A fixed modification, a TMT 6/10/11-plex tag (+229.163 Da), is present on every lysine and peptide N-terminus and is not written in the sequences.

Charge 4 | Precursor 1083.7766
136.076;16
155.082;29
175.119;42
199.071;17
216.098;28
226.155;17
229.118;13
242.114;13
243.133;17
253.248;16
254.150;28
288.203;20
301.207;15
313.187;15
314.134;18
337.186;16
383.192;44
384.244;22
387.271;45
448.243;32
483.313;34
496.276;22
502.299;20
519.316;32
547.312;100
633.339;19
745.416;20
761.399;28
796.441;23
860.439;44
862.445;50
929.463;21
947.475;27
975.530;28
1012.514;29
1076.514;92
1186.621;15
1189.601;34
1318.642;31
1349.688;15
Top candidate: AM[Oxidation]VPTDSEIENTNISPGVELVESSSSYQM[Oxidation]LTQMDVLR (high, 90%)
Modified residues: oxidation on M2 and oxidation on M29; Molecular formula: C179[13C]4H300N45[15N]O68S3; Error: +1.7 ppm; Organism: Pisum sativum; Order not fixed by the main ion series: P4-T5, N11-M29
Peak assignments:
| m/z | ion |
|---|---|
| 547.312 | b3 |
| 1076.514 | b8 |
| 862.445 | y7 |
| 387.271 | y3 |
| 383.192 | internal-PGVE |
| 860.439 | b6 |
| 175.119 | y1 |
| 1189.601 | b9 |
| 483.313 | b3-CH4SO |
| 448.243 | b2 |
| 519.316 | a3 |
| 1318.642 | b10 |
| 1012.514 | b8-CH4SO |
| 155.082 | internal-PG |
| 254.150 | internal-PGV |
| 975.530 | y8 |
| 216.098 | internal-NT |
| 761.399 | y6 |
| 947.475 | b7 |
| 796.441 | b6-CH4SO |
| 496.276 | internal-PGVEL |
| 384.244 | b2-CH4SO |
| 929.463 | b7-H2O |
| 745.416 | b5 |
| 288.203 | y2 |
| 502.299 | y4 |
| 633.339 | y5 |
| 314.134 | internal-PTD |
| 243.133 | internal-EI |
| 136.076 | Y immonium |
| 1349.688 | y11-CH4SO |
| 1186.621 | y10-CH4SO |
| 301.207 | b1 |
| 229.118 | internal-VE |
| 242.114 | internal-SPG |

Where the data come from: Sample source (organism): Lathyrus oleraceus subsp. oleraceus. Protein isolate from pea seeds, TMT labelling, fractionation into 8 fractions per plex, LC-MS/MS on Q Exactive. Conditions of this sample: material: seed protein isolate. Proteins were cut into peptides with trypsin. These spectra were measured on Q Exactive.